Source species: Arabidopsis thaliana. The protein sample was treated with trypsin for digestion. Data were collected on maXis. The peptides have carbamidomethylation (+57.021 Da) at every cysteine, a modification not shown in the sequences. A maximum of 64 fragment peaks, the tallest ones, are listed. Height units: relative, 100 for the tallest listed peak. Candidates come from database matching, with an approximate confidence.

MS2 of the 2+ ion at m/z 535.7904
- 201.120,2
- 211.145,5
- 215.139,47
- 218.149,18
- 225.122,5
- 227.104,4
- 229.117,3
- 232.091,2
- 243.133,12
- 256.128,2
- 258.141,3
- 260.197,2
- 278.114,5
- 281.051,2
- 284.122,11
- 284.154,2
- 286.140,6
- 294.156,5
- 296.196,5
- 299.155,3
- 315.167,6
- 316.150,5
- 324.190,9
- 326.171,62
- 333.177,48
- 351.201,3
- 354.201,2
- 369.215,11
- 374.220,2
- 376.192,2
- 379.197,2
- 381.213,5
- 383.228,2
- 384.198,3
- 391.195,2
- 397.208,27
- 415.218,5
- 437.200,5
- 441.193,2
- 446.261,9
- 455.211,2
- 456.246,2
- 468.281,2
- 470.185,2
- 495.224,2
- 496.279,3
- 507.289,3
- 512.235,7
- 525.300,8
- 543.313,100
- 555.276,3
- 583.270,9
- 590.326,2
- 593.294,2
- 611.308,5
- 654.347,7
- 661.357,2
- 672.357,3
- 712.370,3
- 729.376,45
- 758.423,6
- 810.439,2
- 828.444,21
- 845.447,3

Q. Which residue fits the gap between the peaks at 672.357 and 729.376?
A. The residue mass of glycine (G) is 57.021, which matches the gap of 57.019.

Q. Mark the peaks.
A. 218.149 = y2 +AK; 333.177 = y3 +D; 446.261 = y4 +I; 543.313 = y5 +P; 672.357 = y6 +E; 729.376 = y7 +G; 828.444 = y8 +V; 243.133 = b2 +EI; 201.120 = y2-NH3; 315.167 = y3-H2O; 316.150 = y3-NH3; 525.300 = y5-H2O; 654.347 = y6-H2O; 810.439 = y8-H2O; 225.122 = b2-H2O; 324.190 = b3-H2O; 381.213 = b4-H2O; 215.139 = a2; 211.145 = int. PI; 227.104 = int. EP; 229.117 = int. ID; 284.122 = int. GEP; 286.140 = int. VGE; 326.171 = int. PID; 397.208 = int. GEPI; 455.211 = int. EPID

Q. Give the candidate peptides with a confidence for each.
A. EIVGEPIDAK
Confidence in the match: firm

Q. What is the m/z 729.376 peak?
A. The signal at m/z 729.376 corresponds to y7, namely the last 7 residues (GEPIDAK), charge 1+.

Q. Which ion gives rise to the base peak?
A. m/z 543.313 is due to y5, that is, the last 5 residues (PIDAK), charge 1+.

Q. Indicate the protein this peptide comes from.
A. Terpene cyclase/mutase family member (AN1_LOCUS7646, A0A654ESA6), residues 501 to 510 (shared; other genes: 2).